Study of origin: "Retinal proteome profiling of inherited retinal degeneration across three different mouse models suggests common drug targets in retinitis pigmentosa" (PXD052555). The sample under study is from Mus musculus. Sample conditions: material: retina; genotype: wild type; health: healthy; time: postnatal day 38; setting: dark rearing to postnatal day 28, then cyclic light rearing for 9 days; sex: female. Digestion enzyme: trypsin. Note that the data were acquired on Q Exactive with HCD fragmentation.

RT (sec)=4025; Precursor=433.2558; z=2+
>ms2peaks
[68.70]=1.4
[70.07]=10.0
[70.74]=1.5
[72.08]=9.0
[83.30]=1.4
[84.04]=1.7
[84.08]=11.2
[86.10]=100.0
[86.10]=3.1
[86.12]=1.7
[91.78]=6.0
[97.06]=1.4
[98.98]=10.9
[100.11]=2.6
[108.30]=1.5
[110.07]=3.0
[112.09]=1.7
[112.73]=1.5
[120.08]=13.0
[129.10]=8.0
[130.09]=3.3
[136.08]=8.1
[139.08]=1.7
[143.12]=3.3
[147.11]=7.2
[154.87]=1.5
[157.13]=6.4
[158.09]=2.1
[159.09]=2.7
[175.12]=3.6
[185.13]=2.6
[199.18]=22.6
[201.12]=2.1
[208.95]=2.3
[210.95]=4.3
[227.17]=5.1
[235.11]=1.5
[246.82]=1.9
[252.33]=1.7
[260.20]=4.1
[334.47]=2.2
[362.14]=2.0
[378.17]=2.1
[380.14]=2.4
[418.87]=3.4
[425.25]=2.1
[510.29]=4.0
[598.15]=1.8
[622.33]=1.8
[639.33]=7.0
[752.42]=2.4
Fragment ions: 84.04: E-H2O immonium; 84.08: K-NH3 immonium; 86.10: L/I immonium; 129.10: y1-H2O; 130.09: y1-NH3; 136.08: Y immonium; 147.11: y1; 199.18: a2; 227.17: b2; 260.20: y2; 510.29: y4; 639.33: y5; 752.42: y6
Proposed peptide: LLESYLK 0.98
PTMs: none
Chemical formula: C41H68N8O12
Precursor error: +1.6 ppm
Explained intensity: 60%
Bond coverage: 5 of 6
From protein: Cilia- and flagella-associated protein 36 (Cfap36, Q8C6E0)
Residues: 64-70